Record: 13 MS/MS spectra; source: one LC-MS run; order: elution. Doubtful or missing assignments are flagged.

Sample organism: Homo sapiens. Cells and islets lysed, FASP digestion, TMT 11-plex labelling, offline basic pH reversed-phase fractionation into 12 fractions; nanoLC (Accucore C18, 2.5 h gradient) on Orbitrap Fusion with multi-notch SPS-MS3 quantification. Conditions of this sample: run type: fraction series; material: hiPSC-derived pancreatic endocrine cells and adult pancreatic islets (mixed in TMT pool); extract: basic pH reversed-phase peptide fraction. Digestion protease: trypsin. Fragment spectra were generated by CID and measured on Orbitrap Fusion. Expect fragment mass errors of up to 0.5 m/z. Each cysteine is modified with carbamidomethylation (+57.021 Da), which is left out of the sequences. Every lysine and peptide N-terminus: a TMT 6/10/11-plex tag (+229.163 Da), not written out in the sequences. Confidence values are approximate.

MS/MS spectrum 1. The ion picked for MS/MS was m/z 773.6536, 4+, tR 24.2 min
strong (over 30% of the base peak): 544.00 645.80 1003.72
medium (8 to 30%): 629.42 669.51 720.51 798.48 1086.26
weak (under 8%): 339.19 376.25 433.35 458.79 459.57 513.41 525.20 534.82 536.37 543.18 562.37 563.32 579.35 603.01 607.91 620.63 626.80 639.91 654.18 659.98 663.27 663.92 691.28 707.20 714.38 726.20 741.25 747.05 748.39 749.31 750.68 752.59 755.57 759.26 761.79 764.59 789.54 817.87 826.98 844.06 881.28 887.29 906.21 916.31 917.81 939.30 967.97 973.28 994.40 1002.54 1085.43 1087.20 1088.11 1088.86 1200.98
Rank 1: GEQGP(+15.99)KGEP(+15.99)GPAGPQGAP(+15.99)GPAGEEGK
Est. probability: 50%
Lower-ranked matches: none in contention
Explained peaks: 433.35 [y2] | 458.79 [y7++] | 536.37 [b6++] | 544.00 [y9++ or b3] | 562.37 [y3] | 563.32 [y3 iso1] | 629.42 [b8++] | 720.51 [y13++] | 748.39 [y5] | 749.31 [y5 iso1] | 798.48 [b12++] | 826.98 [b13++] | 916.31 [y7] | 917.81 [y18++] | 939.30 [b15++] | 967.97 [b16++] | 1003.72 [b17++] | 1086.26 [y9] | 1087.20 [y9 iso1]

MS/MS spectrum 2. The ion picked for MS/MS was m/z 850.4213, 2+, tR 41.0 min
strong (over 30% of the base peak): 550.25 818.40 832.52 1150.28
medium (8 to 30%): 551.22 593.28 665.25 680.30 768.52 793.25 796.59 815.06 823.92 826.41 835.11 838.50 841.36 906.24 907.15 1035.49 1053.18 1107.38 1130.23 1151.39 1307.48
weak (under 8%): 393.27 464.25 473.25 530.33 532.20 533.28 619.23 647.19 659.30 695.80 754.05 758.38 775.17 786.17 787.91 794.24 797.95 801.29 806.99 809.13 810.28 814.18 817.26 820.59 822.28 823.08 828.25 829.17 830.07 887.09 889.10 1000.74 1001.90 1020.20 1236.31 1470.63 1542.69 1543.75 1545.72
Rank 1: YAESILEN(+0.98)GSSSGR
Est. probability: 99%
Lower-ranked matches: none in contention
Precursor error: +1.0 ppm; Protein match: Probable E3 ubiquitin-protein ligase HECTD4 (HECTD4, Q9Y4D8); Protein positions: 1705-1718; Organism: Homo sapiens
Explained peaks: 393.27 [b1] | 464.25 [b2] | 532.20 [y6-H2O] | 550.25 [y6] | 551.22 [y6 iso1] | 593.28 [b3] | 647.19 [y7-H2O] | 665.25 [y7] | 680.30 [b4] | 775.17 [b5-H2O] | 793.25 [b5] | 841.36 [precursor-H2O++] | 906.24 [b6] | 1035.49 [b7] | 1107.38 [y11] | 1150.28 [b8] | 1151.39 [b8 iso1] | 1236.31 [y12] | 1307.48 [y13]

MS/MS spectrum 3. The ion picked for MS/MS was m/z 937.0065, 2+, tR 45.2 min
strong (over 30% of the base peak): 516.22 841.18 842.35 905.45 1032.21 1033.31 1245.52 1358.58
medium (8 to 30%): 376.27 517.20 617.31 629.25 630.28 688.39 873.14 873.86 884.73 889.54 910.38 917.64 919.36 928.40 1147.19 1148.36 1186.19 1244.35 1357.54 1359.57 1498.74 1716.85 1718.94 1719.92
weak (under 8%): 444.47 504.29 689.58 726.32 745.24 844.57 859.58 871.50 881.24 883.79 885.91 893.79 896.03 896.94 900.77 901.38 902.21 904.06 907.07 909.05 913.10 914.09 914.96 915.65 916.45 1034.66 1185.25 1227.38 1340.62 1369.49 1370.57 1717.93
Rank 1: GGGDLPN(+0.98)SQEALQK
Est. probability: 98%
Lower-ranked matches: none in contention
Precursor error: -0.5 ppm; Protein match: Putative hydrolase DDAH2 (DDAH2, O95865); Protein positions: 238-251; Organism: Homo sapiens
Explained peaks: 376.27 [y1] | 504.29 [y2] | 516.22 [b4] | 517.20 [b4 iso1] | 617.31 [y3] | 629.25 [b5] | 630.28 [b5 iso1] | 688.39 [y4] | 689.58 [y4 iso1] | 726.32 [b6] | 841.18 [b7] | 910.38 [b8-H2O] | 1032.21 [y7] | 1147.19 [y8] | 1185.25 [b10] | 1227.38 [y9-NH3] | 1244.35 [y9] | 1340.62 [y10-NH3] | 1357.54 [y10] | 1369.49 [b12]

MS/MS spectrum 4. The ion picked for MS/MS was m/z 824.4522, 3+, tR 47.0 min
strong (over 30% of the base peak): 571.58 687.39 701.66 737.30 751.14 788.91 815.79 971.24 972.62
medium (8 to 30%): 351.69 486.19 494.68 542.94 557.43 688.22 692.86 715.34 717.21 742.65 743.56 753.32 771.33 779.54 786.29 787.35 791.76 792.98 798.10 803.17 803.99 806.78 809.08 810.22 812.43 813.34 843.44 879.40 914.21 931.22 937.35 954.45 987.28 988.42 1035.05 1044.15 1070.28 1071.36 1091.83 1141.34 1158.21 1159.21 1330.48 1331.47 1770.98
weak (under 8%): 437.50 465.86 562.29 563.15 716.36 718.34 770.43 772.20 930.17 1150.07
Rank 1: KN(+0.98)GNGGPGPYVGQAGTATLPR
Est. probability: 90%
Lower-ranked matches: KNGN(+0.98)GGPGPYVGQAGTATLPR, 5%
Precursor error: +0.5 ppm; Protein match: Catenin delta-1 (CTNND1, O60716); Protein positions: 184-204; Organism: Homo sapiens
Explained peaks for the first candidate: 351.69 [b2++] | 437.50 [b4++] | 465.86 [b5++] | 486.19 [y4 or y10++] | 542.94 [b7++] | 571.58 [b8++] | 701.66 [b10++] | 715.34 [y7] | 716.36 [y7 iso1] | 742.65 [y15++] | 751.14 [b11++] | 770.43 [b12-H2O++] | 771.33 [y16++] | 779.54 [b12++] | 786.29 [y8] | 787.35 [y8 iso1] | 843.44 [b13++] | 914.21 [y9] | 930.17 [b5] | 971.24 [y10] | 987.28 [b6] | 988.42 [b6 iso1] | 1035.05 [b18-H2O++] | 1044.15 [b18++] | 1070.28 [y11] | 1071.36 [y11 iso1] | 1091.83 [b19-NH3++ or b19-H2O++] | 1141.34 [b8] | 1330.48 [y13]

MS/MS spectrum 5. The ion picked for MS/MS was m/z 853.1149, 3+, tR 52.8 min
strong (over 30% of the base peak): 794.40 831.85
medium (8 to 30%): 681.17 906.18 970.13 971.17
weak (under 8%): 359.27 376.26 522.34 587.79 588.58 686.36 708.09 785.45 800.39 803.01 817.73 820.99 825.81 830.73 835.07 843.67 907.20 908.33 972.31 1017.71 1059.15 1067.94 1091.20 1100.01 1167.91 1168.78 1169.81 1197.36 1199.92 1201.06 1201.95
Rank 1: EYWM(+15.99)DPEGEMKPGRK as its M+1 isotope
Est. probability: 98%
Lower-ranked matches: none in contention
Protein match: Activated RNA polymerase II transcriptional coactivator p15 (SUB1, P53999); Protein positions: 87-101; Organism: Homo sapiens
Explained peaks: 587.79 [y6++] | 681.17 [y8++] | 794.40 [y10++] | 970.13 [b5] | 971.17 [b5 iso1]

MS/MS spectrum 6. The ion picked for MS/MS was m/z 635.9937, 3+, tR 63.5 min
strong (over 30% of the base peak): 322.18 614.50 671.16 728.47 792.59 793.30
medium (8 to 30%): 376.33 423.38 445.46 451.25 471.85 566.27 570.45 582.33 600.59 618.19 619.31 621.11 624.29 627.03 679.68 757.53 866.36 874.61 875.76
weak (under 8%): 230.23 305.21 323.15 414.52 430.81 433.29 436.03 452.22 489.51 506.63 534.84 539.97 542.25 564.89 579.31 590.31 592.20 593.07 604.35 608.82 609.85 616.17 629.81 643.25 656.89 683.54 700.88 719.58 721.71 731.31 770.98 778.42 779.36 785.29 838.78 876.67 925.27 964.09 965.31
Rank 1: SQPERDWVLN(+0.98)EFR
Est. probability: 99%
Lower-ranked matches: none in contention
Precursor error: +0.5 ppm; Protein match: Probable ATP-dependent RNA helicase DDX17 (DDX17, Q92841); Protein positions: 453-465; Organism: Homo sapiens
Explained peaks: 305.21 [y2-NH3] | 322.18 [y2] | 433.29 [y3-H2O] | 445.46 [b2] | 451.25 [y3] | 452.22 [y3 iso1] | 471.85 [b6++] | 542.25 [b3] | 564.89 [b7++] | 566.27 [y4] | 614.50 [b8++] | 618.19 [y9++] | 671.16 [b9++] | 728.47 [b10++] | 778.42 [y6] | 792.59 [b11++] | 866.36 [b12++]

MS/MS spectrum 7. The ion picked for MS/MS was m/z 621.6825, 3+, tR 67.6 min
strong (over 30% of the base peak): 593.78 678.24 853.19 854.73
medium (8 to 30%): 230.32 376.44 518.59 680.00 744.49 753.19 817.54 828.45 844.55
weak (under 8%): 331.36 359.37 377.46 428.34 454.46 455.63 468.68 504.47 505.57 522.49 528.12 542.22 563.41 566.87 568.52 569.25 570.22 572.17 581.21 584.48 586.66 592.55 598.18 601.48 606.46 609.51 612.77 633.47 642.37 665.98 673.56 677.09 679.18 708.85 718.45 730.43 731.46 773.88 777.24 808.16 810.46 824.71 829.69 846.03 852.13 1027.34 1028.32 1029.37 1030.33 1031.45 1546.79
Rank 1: RSGEAVISNTSRLSR as its M+1 isotope
Est. probability: 70%
Lower-ranked matches: none in contention
Explained peaks: 566.87 [y10++] | 572.17 [b9++] | 593.78 [y11-H2O++ or y11-NH3++] | 730.43 [b5] | 744.49 [b12++] | 844.55 [b14++]

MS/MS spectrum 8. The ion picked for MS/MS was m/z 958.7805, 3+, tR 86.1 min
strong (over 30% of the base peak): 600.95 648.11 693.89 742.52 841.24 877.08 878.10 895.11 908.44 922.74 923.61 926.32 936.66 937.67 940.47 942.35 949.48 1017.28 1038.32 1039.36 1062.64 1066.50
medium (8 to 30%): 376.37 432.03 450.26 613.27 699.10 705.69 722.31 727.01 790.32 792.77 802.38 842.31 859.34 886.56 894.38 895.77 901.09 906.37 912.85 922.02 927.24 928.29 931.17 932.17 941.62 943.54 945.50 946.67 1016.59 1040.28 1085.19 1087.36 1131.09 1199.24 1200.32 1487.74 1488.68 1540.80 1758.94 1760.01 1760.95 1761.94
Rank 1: YHFLHSADGEGCANMLVEYSTSR as its M+1 isotope
Est. probability: 99%
Lower-ranked matches: none in contention
Protein match: Golgi to ER traffic protein 4 homolog (GET4, Q7L5D6); Protein positions: 164-186; Organism: Homo sapiens
Explained peaks: 450.26 [y4] | 600.95 [b8++] | 613.27 [y5] | 693.89 [b10++] | 722.31 [b11++] | 742.52 [y6] | 790.32 [b4] | 802.38 [b12++] | 841.24 [y7] | 842.31 [y7 iso1] | 895.11 [y16++ or b14++] | 1017.28 [b16++] | 1066.50 [b17++] | 1131.09 [b18++] | 1487.74 [y13]

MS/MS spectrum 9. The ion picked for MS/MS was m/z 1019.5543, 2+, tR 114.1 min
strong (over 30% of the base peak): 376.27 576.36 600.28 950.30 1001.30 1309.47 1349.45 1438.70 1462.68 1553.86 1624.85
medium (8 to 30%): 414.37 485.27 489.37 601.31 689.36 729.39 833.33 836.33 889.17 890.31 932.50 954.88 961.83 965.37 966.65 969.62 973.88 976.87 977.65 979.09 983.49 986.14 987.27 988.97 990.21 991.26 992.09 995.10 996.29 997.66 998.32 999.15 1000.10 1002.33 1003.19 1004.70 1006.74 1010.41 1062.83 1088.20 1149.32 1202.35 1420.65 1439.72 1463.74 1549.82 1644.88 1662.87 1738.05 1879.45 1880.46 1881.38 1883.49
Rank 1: AIAN(+0.98)ECQANFISIK
Est. probability: 99%
Lower-ranked matches: none in contention
Precursor error: -1.5 ppm; Protein match: Transitional endoplasmic reticulum ATPase (VCP, P55072); Protein positions: 530-543; Organism: Homo sapiens
Explained peaks: 376.27 [y1] | 414.37 [b2] | 485.27 [b3] | 489.37 [y2] | 576.36 [y3] | 600.28 [b4] | 601.31 [b4 iso1] | 689.36 [y4] | 729.39 [b5] | 836.33 [y5] | 889.17 [b6] | 890.31 [b6 iso1] | 932.50 [y6-H2O] | 950.30 [y6] | 1010.41 [precursor-H2O++] | 1202.35 [b9] | 1309.47 [y9] | 1349.45 [b10] | 1420.65 [y10-H2O] | 1438.70 [y10] | 1439.72 [y10 iso1] | 1462.68 [b11] | 1463.74 [b11 iso1] | 1549.82 [b12] | 1553.86 [y11] | 1624.85 [y12] | 1644.88 [b13-H2O] | 1662.87 [b13] | 1738.05 [y13]

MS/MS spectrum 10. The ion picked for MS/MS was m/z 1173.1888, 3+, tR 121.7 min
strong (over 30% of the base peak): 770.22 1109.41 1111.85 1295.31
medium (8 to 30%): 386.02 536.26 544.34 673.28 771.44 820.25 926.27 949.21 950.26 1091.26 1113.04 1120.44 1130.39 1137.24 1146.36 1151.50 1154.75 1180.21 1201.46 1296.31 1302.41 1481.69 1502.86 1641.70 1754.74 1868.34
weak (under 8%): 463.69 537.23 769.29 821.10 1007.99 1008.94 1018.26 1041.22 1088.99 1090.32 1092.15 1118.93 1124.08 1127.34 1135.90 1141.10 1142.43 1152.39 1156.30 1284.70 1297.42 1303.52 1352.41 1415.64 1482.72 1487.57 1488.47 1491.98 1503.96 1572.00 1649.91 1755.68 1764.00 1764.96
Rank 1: AQDEFECAN(+0.98)GECINFSLTCDGVPHCK
Est. probability: 99%
Lower-ranked matches: none in contention
Precursor error: -0.4 ppm; Protein match: Prolow-density lipoprotein receptor-related protein 1 (LRP1, Q07954); Protein positions: 2526-2551; Organism: Homo sapiens
Explained peaks: 386.02 [y4++] | 463.69 [y6++] | 536.26 [y2] | 537.23 [y2 iso1] | 544.34 [b3] | 673.28 [y3 or b4] | 770.22 [y4] | 820.25 [b5] | 821.10 [b5 iso1] | 926.27 [y6] | 949.21 [b6 or y22+++] | 1091.26 [b7-H2O] | 1092.15 [b7-H2O iso1] | 1109.41 [b7] | 1111.85 [y17++] | 1180.21 [b8] | 1201.46 [y8] | 1295.31 [b9] | 1296.31 [b9 iso1] | 1302.41 [y9] | 1303.52 [y9 iso1] | 1352.41 [b10] | 1415.64 [y10] | 1481.69 [b11] | 1482.72 [b11 iso1] | 1487.57 [y23++] | 1502.86 [y11] | 1503.96 [y11 iso1] | 1641.70 [b12] | 1649.91 [y12] | 1754.74 [b13] | 1755.68 [b13 iso1]

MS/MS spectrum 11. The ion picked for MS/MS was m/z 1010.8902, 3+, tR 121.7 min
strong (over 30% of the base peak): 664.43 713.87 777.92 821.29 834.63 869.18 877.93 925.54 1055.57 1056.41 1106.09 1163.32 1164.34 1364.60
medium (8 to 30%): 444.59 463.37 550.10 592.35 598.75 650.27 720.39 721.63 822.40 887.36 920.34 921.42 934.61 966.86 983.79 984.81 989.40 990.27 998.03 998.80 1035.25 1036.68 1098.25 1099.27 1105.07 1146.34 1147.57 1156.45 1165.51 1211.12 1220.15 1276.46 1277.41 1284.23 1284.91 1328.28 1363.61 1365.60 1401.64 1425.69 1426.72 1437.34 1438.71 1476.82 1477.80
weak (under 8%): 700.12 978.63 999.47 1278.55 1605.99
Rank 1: GNKEPN(+0.98)PMVQLSIQDVTQESK
Est. probability: 55%
Lower-ranked matches: GN(+0.98)KEPNPMVQLSIQDVTQESK, 30%
Protein match: Extended synaptotagmin-1 (ESYT1, Q9BSJ8); Protein positions: 495-515; Organism: Homo sapiens
Explained peaks for the first candidate: 463.37 [y2] | 550.10 [b6++] | 592.35 [y3] | 598.75 [b7++] | 664.43 [b8++] | 713.87 [b9++] | 720.39 [y4] | 777.92 [b10++] | 821.29 [y5] | 822.40 [y5 iso1] | 834.63 [b11++] | 877.93 [b12++] | 887.36 [b4] | 920.34 [y6] | 921.42 [y6 iso1] | 925.54 [b13-H2O++] | 934.61 [b13++] | 966.86 [y15++] | 989.40 [b14-H2O++] | 1035.25 [y7] | 1056.41 [b15++] | 1106.09 [b16++] | 1156.45 [b17++] | 1163.32 [y8] | 1211.12 [b18-H2O++] | 1220.15 [b18++] | 1276.46 [y9] | 1284.91 [b19++] | 1328.28 [b20++] | 1363.61 [y10] | 1426.72 [b9] | 1476.82 [y11]

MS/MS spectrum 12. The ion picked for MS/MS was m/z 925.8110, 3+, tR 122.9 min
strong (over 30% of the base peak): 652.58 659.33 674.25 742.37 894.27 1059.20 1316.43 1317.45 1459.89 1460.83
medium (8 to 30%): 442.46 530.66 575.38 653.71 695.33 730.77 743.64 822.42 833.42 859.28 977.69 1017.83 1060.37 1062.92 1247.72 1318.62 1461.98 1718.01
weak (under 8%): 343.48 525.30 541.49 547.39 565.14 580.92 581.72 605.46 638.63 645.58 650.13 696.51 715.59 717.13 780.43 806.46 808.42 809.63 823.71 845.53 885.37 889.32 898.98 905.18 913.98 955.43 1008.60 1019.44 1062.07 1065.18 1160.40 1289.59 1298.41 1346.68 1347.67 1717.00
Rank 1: IVPLP(+15.99)GPP(+15.99)GAEGLP(+15.99)GSP(+15.99)GFP(+15.99)GPQGDR
Est. probability: 35%
Lower-ranked matches: none in contention
Explained peaks: 442.46 [b2] | 530.66 [y10++] | 652.58 [b4] | 653.71 [b4 iso1] | 715.59 [y14++] | 730.77 [b13++] | 742.37 [y7] | 743.64 [y15++] | 806.46 [b15-H2O++] | 808.42 [y16++] | 822.42 [b6] | 859.28 [b16++] | 889.32 [y8] | 977.69 [y20++] | 1008.60 [b19-H2O++] | 1017.83 [b19++] | 1059.20 [y10] | 1060.37 [y10 iso1] | 1062.92 [y22++] | 1065.18 [b20-H2O++] | 1289.59 [b11] | 1316.43 [y13] | 1317.45 [y13 iso1] | 1346.68 [b12] | 1347.67 [b12 iso1] | 1459.89 [b13] | 1460.83 [b13 iso1] | 1717.00 [b16] | 1718.01 [b16 iso1]

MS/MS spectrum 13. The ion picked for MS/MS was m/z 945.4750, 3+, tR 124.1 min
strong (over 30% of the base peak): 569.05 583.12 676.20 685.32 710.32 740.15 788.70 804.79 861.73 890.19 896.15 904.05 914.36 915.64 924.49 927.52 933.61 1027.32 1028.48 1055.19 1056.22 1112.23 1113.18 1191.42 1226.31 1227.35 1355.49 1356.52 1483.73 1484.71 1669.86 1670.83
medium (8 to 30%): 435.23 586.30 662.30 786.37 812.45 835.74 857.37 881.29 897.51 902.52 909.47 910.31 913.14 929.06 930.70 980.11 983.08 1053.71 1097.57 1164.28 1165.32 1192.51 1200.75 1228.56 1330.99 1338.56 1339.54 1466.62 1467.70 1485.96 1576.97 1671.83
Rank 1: DQLVTQLHWQEN(+0.98)GPTFSSTPYR
Est. probability: 60%
Lower-ranked matches: DQLVTQLHWQENGPTFSSTPYR as its M+1 isotope, 20%; DQLVTQ(+0.98)LHWQENGPTFSSTPYR, 5%
Protein match: Guanine nucleotide-exchange factor SEC12 (PREB, Q9HCU5); Protein positions: 225-246; Organism: Homo sapiens
Explained peaks for the first candidate: 435.23 [y3] | 586.30 [b3] | 685.32 [b4] | 710.32 [y6] | 786.37 [b5] | 804.79 [b11++] | 835.74 [y14++] | 857.37 [y7] | 861.73 [b12++] | 881.29 [b13-H2O++] | 890.19 [b13++] | 904.05 [y15++] | 914.36 [b6] | 1027.32 [b7] | 1028.48 [b7 iso1] | 1055.19 [y9] | 1056.22 [y9 iso1] | 1097.57 [b17-H2O++] | 1112.23 [y10] | 1113.18 [y10 iso1] | 1164.28 [b8] | 1165.32 [b8 iso1] | 1200.75 [b19++] | 1330.99 [b21++]